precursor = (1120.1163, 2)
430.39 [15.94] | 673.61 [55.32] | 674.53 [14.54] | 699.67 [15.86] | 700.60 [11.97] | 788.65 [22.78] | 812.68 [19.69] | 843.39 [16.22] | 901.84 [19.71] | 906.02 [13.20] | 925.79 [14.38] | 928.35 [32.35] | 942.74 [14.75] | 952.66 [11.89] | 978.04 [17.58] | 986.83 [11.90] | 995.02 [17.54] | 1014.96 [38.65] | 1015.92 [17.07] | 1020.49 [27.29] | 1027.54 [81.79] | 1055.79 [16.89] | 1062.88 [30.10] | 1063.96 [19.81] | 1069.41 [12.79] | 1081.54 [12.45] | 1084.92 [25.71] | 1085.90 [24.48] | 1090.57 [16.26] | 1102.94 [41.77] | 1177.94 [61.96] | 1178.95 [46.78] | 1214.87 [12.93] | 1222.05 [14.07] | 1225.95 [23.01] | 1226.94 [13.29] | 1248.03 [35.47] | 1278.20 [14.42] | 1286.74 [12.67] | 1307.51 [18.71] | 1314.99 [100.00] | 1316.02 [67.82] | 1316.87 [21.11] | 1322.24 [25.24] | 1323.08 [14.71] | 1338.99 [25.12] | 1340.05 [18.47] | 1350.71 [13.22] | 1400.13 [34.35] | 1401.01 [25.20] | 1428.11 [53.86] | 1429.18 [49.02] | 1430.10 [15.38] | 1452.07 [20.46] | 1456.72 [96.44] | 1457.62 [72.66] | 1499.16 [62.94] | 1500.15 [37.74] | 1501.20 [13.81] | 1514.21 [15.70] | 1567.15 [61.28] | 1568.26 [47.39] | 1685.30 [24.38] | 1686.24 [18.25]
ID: ADVVGLWALHYLLDQGLLSR
Estimated probability: 0.99
Molecular formula: C104H163N27O28
Precursor error: +0.9 ppm
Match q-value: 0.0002
Assigned peaks: 673.61 (y6), 674.53 (y6 iso1), 788.65 (y7), 812.68 (b8), 843.39 (y14(2+)), 901.84 (y8), 925.79 (b9), 928.35 (y16(2+)), 978.04 (y17(2+)), 1014.96 (y9), 1015.92 (y9 iso1), 1027.54 (y18(2+)), 1062.88 (b10), 1063.96 (b10 iso1), 1084.92 (y19(2+)), 1177.94 (y10), 1178.95 (y10 iso1), 1225.95 (b11), 1226.94 (b11 iso1), 1314.99 (y11), 1316.02 (y11 iso1), 1338.99 (b12), 1340.05 (b12 iso1), 1428.11 (y12), 1429.18 (y12 iso1), 1452.07 (b13), 1499.16 (y13), 1500.15 (y13 iso1), 1567.15 (b14), 1568.26 (b14 iso1), 1685.30 (y14), 1686.24 (y14 iso1)

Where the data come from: The sample analysed here came from Selaginella moellendorffii. Recorded for this sample: run type: fraction series; material: green tissue; extract: native protein extract, size exclusion chromatography; fraction: SEC fraction 23. Digestion of the proteins employed trypsin. Recorded on Orbitrap Fusion Lumos. Fragments were measured at unit resolution, so match them within 0.5 m/z.